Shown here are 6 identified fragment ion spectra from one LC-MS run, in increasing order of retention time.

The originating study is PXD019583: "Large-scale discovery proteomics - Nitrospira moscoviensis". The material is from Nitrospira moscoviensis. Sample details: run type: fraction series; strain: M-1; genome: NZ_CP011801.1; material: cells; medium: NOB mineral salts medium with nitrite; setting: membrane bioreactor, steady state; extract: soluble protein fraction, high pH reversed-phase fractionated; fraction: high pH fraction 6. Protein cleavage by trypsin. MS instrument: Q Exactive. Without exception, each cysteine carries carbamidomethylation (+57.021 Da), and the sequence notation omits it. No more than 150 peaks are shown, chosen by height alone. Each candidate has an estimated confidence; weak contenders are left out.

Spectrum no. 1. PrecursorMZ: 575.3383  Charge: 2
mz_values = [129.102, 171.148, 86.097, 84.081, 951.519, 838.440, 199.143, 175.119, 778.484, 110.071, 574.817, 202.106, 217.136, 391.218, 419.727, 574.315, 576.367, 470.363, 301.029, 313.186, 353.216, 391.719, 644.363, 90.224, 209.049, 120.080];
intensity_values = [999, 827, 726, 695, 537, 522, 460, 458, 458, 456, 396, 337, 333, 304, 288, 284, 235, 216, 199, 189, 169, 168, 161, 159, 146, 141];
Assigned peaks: 175.119 y1 +R, 644.363 y5, 391.218 y6(2+) +H, 838.440 y7 +G, 419.727 y7(2+), 951.519 y8 +I, 199.143 b2 +VV, 171.148 a2, 86.097 imm. L/I, 110.071 imm. H, 391.719 y6(2+)+i
Ranked matches: {"VVIGHENILR": 0.99}

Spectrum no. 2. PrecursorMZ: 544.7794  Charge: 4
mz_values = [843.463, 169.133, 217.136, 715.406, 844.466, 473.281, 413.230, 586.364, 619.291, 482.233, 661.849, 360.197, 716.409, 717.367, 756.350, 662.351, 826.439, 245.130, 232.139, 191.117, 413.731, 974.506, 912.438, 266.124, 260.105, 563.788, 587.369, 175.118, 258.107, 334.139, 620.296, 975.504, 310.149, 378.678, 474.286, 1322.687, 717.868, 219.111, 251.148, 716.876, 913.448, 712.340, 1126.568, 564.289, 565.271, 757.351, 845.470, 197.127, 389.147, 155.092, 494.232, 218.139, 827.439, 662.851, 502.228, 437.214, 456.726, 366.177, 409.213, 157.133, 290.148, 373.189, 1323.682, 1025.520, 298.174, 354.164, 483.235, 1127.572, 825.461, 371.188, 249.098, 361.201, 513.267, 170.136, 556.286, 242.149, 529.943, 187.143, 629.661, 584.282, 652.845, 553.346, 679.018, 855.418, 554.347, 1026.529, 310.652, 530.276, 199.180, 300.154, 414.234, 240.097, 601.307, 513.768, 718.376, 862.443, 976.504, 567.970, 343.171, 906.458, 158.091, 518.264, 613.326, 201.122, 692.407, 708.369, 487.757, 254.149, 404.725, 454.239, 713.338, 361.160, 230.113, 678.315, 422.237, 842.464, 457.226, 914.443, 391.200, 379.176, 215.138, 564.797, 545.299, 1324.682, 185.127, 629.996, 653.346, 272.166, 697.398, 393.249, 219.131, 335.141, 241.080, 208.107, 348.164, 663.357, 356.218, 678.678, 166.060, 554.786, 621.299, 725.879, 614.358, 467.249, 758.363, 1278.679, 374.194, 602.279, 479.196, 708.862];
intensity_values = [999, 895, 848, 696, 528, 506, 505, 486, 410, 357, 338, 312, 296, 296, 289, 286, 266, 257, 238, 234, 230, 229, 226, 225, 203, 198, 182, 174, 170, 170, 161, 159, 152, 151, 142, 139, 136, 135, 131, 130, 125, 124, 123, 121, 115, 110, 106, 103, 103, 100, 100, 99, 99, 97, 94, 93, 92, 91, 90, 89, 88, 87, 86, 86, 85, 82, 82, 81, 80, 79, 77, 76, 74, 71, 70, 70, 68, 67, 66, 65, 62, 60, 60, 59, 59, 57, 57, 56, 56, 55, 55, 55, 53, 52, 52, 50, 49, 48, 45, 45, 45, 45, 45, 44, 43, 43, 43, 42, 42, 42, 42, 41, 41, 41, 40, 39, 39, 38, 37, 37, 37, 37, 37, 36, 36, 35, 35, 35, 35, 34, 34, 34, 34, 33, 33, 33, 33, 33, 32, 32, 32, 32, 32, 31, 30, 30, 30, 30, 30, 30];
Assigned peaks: 175.118 y1 +R, 482.233 y4 +GSY, 619.291 y5 +H, 310.149 y5(2+), 756.350 y6 +H, 378.678 y6(2+), 855.418 y7 +V, 912.438 y8 +G, 456.726 y8(2+), 1025.520 y9 +L, 513.267 y9(2+), 1126.568 y10 +T, 563.788 y10(2+), 613.326 y11(2+) +V, 409.213 y11(3+), 1322.687 y12 +P, 661.849 y12(2+), 725.879 y13(2+) +Q, 529.943 y14(3+) +H, 629.661 y17(3+) +ADL, 678.678 y18(3+) +F, 290.148 b3 +AAF, 158.091 y1-NH3, 554.786 y10-H2O(2+), 652.845 y12-H2O(2+), 716.876 y13-H2O(2+), 717.367 y13-NH3(2+), 343.171 b4-H2O, 298.174 int(PVT), 300.154 int(ADL), 334.139 int(FAD), 366.177 int(DLH), 374.194 int(VHH), 437.214 int(ADLH), 494.232 int(DLHQ), 310.652 y5(2+)+i, 335.141 int(FAD)+i, 379.176 y6(2+)+i, 457.226 y8(2+)+i, 483.235 y4+i, 513.768 y9(2+)+i, 530.276 y14(3+)+i, 564.289 y10(2+)+i, 620.296 y5+i, 621.299 y5+2i, 629.996 y17(3+)+i, 653.346 y12-H2O(2+)+i, 662.351 y12(2+)+i, 662.851 y12(2+)+2i, 663.357 y12(2+)+3i, 679.018 y18(3+)+i, 717.868 y13-NH3(2+)+i, 718.376 y13-NH3(2+)+2i, 757.351 y6+i, 913.448 y8+i, 1026.529 y9+i, 1127.572 y10+i, 1323.682 y12+i, 1324.682 y12+2i
Ranked matches: {"AAFADLHQPVTLGVHHGSYR": 0.99}

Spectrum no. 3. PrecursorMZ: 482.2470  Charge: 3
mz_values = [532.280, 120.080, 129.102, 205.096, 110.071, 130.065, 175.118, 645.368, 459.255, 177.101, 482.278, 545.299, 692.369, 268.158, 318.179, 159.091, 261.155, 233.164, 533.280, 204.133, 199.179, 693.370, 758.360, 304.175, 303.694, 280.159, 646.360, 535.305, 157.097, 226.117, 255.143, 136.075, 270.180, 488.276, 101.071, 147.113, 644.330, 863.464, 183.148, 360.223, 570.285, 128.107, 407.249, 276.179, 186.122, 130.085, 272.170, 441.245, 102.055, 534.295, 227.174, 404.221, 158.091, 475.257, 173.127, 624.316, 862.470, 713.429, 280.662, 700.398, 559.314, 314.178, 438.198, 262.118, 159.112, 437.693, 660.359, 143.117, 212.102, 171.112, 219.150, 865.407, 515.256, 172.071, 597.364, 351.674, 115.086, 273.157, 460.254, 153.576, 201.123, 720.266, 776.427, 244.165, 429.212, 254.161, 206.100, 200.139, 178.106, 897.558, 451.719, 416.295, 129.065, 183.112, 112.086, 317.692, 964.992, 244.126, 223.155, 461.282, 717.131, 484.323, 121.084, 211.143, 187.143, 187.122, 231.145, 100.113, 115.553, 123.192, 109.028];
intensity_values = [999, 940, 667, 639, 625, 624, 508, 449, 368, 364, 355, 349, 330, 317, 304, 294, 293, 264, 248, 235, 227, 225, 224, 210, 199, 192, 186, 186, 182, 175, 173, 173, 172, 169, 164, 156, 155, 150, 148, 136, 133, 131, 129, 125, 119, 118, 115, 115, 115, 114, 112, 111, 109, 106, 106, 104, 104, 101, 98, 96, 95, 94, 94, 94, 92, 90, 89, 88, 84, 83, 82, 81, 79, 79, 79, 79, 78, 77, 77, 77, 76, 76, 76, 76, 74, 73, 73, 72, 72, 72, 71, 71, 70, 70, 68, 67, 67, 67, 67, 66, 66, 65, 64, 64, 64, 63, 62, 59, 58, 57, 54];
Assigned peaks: 147.113 y1 +K, 261.155 y2 +N, 459.255 y4 +PT, 304.175 b2 +RF, 644.330 b5 +PWG, 129.102 y1-H2O, 130.085 y1-NH3, 244.126 y2-NH3, 441.245 y4-H2O, 570.285 b4-NH3, 276.179 a2, 102.055 imm. E, 112.086 imm. R-NH3, 120.080 imm. F, 159.091 imm. W, 121.084 imm. F+i, 460.254 y4+i
Ranked matches: {"RFPWGNVEPTNK": 0.99}
Looks chimeric with: GFLLGATAGR, 2+, precursor 481.77. Ions: 175.118 y1, 205.096 b2, 318.179 b3, 404.221 y4, 532.280 y6, 645.368 y7

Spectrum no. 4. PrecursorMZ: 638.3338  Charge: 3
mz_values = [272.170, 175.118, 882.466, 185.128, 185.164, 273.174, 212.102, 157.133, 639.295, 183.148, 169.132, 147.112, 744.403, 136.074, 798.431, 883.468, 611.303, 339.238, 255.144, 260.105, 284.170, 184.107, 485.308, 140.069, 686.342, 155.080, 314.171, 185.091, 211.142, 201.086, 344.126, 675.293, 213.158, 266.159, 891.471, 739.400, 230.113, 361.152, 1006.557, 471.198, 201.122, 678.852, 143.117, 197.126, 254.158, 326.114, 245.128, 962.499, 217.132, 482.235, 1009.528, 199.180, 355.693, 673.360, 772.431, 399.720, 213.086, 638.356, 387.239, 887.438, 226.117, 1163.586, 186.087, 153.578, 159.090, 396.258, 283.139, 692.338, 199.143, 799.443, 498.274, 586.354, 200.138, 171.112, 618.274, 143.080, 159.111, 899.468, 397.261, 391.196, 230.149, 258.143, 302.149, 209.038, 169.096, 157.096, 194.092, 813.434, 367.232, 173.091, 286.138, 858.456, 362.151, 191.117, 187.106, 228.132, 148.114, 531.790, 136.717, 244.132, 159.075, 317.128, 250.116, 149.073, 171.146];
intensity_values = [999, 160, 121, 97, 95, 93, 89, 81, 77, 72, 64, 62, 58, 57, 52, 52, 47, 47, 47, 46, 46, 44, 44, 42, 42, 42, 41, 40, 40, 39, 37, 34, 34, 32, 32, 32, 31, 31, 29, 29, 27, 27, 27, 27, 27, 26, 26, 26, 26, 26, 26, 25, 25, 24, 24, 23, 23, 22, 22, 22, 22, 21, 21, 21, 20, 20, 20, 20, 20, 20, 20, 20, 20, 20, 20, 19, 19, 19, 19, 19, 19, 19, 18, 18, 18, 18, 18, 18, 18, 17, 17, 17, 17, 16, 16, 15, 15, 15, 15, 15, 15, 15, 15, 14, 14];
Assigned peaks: 175.118 y1 +R, 272.170 y2 +P, 686.342 y6, 882.466 y8 +PV, 230.113 b2 +QT, 361.152 b3 +M, 254.158 y2-H2O, 255.144 y2-NH3, 212.102 b2-H2O, 213.086 b2-NH3, 344.126 b3-NH3, 471.198 b4-H2O, 675.293 b6-H2O, 143.117 int(GL-CO), 155.080 int(GP), 157.096 int(VG), 169.132 int(PV-CO), 171.112 int(GL), 183.148 int(PL-CO), 197.126 int(PV), 211.142 int(PL), 260.105 int(MQ), 302.149 int(FGP), 339.238 int(PLK), 367.232 int(PVGL), 396.258 int(GPLK), 611.303 int(PVGLED), 273.174 y2+i, 362.151 b3+i, 883.468 y8+i
Ranked matches: {"QTMQFGPLKPVGLEDPR": 0.90}

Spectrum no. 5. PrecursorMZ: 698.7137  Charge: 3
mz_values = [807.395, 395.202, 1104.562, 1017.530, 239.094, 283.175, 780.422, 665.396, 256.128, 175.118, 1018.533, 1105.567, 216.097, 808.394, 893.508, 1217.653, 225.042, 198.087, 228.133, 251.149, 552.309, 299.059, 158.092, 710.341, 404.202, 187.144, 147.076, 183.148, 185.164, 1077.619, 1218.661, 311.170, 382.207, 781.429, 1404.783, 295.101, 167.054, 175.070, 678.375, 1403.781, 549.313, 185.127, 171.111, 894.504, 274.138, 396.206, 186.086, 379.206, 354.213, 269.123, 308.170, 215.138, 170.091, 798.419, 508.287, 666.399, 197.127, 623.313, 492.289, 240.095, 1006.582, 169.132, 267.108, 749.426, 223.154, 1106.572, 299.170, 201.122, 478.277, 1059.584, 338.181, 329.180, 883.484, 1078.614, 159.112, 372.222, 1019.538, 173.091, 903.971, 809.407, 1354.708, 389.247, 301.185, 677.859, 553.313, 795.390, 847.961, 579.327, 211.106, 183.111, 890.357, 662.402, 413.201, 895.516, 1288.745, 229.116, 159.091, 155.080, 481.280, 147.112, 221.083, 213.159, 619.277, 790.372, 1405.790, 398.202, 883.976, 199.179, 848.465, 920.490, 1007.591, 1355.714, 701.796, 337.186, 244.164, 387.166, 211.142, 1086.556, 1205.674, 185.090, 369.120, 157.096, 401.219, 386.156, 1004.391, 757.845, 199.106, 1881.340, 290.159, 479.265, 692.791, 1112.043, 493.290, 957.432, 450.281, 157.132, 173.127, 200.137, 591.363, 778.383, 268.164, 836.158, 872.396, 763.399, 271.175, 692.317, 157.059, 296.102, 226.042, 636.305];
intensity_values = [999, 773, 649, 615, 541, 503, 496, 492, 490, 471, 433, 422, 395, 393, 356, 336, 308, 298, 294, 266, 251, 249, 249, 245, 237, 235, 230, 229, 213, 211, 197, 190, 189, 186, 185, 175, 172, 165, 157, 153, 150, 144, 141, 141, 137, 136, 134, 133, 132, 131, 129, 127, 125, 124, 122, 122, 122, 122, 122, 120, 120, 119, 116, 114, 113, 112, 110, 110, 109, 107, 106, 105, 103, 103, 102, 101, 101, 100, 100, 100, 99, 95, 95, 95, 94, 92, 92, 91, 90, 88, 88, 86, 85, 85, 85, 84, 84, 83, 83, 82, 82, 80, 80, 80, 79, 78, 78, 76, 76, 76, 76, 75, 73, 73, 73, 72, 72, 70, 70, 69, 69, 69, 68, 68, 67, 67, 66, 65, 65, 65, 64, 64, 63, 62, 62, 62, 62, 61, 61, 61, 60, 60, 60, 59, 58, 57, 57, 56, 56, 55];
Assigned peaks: 175.118 y1 +R, 395.202 y3 +YG, 623.313 y5 +LD, 710.341 y6 +S, 807.395 y7 +P, 404.202 y7(2+), 920.490 y8 +I, 1017.530 y9 +P, 1104.562 y10 +S, 1217.653 y11 +L, 1354.708 y12 +H, 677.859 y12(2+), 798.419 y15(2+) +AGI, 847.961 y16(2+) +V, 883.484 y17(2+) +A, 216.097 b3 +GGT, 329.180 b4 +L, 158.092 y1-NH3, 790.372 y7-NH3, 1086.556 y10-H2O, 198.087 b3-H2O, 311.170 b4-H2O, 382.207 b5-H2O, 481.280 b6-H2O, 552.309 b7-H2O, 1059.584 b12-H2O, 301.185 a4, 228.133 int(VAG), 299.170 int(AVAG), 308.170 int(GIH), 338.181 int(HLS), 379.206 int(AGIH), 413.201 int(PSLD), 396.206 y3+i, 553.313 b7-H2O+i, 808.394 y7+i, 848.465 y16(2+)+i, 1018.533 y9+i, 1019.538 y9+2i, 1105.567 y10+i, 1106.572 y10+2i, 1218.661 y11+i, 1355.714 y12+i
Ranked matches: {"GGTLAVAGIHLSPIPSLDYGR": 0.98}

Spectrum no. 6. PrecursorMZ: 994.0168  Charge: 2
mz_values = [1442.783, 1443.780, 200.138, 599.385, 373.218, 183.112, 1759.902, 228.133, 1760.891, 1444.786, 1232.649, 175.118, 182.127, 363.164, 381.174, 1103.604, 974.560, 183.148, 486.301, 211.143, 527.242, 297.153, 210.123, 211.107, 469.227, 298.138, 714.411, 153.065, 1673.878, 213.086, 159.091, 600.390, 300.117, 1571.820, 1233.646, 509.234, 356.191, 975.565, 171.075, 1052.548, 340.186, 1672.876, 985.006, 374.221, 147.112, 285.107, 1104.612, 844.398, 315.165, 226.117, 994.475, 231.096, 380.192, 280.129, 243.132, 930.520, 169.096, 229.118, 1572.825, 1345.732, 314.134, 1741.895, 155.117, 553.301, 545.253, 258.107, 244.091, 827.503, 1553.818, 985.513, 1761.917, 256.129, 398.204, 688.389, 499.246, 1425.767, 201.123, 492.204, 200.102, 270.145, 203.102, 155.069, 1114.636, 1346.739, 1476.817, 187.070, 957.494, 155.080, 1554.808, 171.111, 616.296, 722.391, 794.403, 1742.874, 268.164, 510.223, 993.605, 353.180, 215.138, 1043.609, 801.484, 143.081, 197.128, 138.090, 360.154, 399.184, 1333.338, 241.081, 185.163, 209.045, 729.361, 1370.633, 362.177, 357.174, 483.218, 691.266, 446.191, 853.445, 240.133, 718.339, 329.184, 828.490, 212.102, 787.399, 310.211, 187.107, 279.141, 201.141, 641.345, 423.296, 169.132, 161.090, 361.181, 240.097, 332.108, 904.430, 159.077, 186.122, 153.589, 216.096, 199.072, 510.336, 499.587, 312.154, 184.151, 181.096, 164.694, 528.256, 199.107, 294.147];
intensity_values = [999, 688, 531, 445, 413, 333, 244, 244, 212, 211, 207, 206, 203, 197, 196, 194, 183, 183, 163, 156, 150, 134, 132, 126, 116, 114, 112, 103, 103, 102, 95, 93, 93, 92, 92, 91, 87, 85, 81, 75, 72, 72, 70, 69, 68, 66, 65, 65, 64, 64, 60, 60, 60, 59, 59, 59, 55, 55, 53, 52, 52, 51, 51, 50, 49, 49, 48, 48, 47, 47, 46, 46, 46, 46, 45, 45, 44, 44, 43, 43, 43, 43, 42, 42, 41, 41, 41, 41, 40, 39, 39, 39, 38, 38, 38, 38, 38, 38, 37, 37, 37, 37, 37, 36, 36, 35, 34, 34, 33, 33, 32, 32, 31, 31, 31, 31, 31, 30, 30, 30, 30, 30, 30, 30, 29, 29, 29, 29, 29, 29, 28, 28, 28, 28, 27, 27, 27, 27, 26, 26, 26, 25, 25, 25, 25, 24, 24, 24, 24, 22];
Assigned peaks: 175.118 y1 +R, 373.218 y3 +PT, 486.301 y4 +L, 599.385 y5 +L, 714.411 y6 +D, 974.560 y8 +FL, 1103.604 y9 +E, 1232.649 y10 +E, 1345.732 y11 +L, 1442.783 y12 +P, 1571.820 y13 +E, 1672.876 y14 +T, 1759.902 y15 +S, 228.133 b2 +QV, 315.165 b3 +S, 545.253 b5 +TE, 356.191 y3-NH3, 1425.767 y12-NH3, 1553.818 y13-H2O, 1741.895 y15-H2O, 1742.874 y15-NH3, 210.123 b2-H2O, 211.107 b2-NH3, 297.153 b3-H2O, 298.138 b3-NH3, 398.204 b4-H2O, 399.184 b4-NH3, 527.242 b5-H2O, 1370.633 b12-H2O, 200.138 a2, 985.006 precursor-H2O(2+), 169.096 int(VS-H2O), 171.111 int(PT-CO), 181.096 int(PT-H2O), 183.148 int(PL-CO), 187.107 int(VS), 199.107 int(PT), 201.123 int(LD-CO), 203.102 int(TE-CO), 211.143 int(PL), 213.086 int(TE-H2O), 215.138 int(LE-CO), 229.118 int(LD), 231.096 int(TE), 243.132 int(LE), 340.186 int(EPL), 469.227 int(EPLE), 616.296 int(PLEEF), 184.151 int(PL-CO)+i, 201.141 a2+i, 374.221 y3+i, 600.390 y5+i, 975.565 y8+i, 985.513 precursor-H2O(2+)+i, 1104.612 y9+i, 1233.646 y10+i, 1346.739 y11+i, 1443.780 y12+i, 1444.786 y12+2i, 1572.825 y13+i, 1673.878 y14+i, 1760.891 y15+i
Ranked matches: {"QVSTEPLEEFLDLLPTR": 0.99}